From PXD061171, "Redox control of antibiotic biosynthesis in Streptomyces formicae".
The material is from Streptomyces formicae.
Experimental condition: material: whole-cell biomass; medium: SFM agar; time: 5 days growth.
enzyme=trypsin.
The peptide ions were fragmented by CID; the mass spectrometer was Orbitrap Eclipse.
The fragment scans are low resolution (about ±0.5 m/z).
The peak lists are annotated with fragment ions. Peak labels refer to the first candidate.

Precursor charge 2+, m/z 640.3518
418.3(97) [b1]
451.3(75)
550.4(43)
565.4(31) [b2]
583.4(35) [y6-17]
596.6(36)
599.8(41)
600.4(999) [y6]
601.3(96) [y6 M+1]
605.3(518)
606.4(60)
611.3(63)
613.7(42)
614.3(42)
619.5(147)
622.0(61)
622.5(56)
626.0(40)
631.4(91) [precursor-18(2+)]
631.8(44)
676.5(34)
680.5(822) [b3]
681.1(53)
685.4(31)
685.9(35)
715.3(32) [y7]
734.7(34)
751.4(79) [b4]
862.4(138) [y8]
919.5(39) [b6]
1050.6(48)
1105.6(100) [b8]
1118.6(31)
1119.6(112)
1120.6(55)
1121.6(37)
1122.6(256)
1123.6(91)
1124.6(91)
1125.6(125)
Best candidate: (+304.21)-LFDAPAGER (99%)
Mods: a TMTpro tag on the N-terminus; Formula: C51[13C]7H91N13[15N]2O17; Theoretical neutral mass: 1278.6893 Da; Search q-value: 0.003; From protein: RecB family exonuclease (KY5_1455, A0A291Q4P4); Observed mass: 1278.689 Da; Residues whose order the peaks leave open: P5-A6, G7-E8